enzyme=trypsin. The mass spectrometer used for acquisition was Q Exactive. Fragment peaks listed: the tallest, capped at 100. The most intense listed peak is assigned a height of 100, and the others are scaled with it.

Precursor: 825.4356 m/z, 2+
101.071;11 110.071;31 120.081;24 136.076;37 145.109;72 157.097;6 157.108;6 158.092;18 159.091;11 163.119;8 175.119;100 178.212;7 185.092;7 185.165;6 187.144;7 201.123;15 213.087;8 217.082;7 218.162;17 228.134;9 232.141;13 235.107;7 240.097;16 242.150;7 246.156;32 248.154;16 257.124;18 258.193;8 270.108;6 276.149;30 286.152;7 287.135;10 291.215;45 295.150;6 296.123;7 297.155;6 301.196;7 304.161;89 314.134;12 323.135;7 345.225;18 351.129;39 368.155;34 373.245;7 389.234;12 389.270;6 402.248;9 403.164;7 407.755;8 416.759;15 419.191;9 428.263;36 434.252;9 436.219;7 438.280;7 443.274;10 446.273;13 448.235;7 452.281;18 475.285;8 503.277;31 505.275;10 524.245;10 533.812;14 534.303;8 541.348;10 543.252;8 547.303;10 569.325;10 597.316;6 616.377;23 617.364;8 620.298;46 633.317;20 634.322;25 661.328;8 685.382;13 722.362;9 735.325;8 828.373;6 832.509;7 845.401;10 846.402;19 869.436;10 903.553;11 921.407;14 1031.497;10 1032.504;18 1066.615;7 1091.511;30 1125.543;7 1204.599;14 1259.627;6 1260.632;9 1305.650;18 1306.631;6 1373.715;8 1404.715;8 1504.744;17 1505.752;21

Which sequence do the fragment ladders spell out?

With m/z 825.4356 and charge 2+, the precursor has a neutral mass of 1648.857 Da.

Series: y; read from: C-terminus; start: water plus a proton (19.018):
y1 175.119: +156.101 = R
y2 304.161: +129.042 = E
y 620.298: +316.137 = perhaps C(+57.02) + R (order unknown)
y 735.325: +115.027 = D
y 921.407: +186.082 = W
y 1091.511: +170.104 = perhaps A + V, or G + L/I (order unknown)
y 1204.599: +113.088 = L/I
y 1305.650: +101.051 = T
y 1404.715: +99.065 = V
The whole peptide (MH+) lies 245.15 above the last y ion, matching T with the terminal +144.10

b ions: N-terminus first, starting mass one proton (1.007):
b1 246.156: +245.149 = T with the terminal +144.10
b2 345.225: +99.069 = V
b3 446.273: +101.048 = T
b5 616.377: +170.104 = perhaps A + V, or G + L/I (order unknown)

b 616.377 plus y 1091.511 differs from the neutral mass plus two protons by 57.02 = G
b 616.377 plus y 921.407 differs from the neutral mass plus two protons by 113.09 = L/I

Putting the steps together: (itraq4)-TVTLGLWD<316.137>ER. This is not a full sequence. I and L are not distinguished.

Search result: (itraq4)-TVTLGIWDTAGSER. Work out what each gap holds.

316.137 Da is TAGS, whose residues add up to 316.138.
The peptide's calculated mass is 1648.854 Da.

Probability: 99%
Peaks accounted for: cleaved tag = 145.109 | y1-H2O = 157.108 | y1-NH3 = 158.092 | immonium W = 159.091 | y1 = 175.119 | a1 = 218.162 | b1 = 246.156 | y2-H2O = 286.152 | y2-NH3 = 287.135 | y2 = 304.161 | b2 = 345.225 | internal WDT = 403.164 | b3-H2O = 428.263 | b3 = 446.273 | b4-H2O = 541.348 | b5 = 616.377 | y6 = 620.298 | y7 = 735.325 | y8 = 921.407 | y10 = 1091.511 | y11 = 1204.599 | y12 = 1305.650 | y13 = 1404.715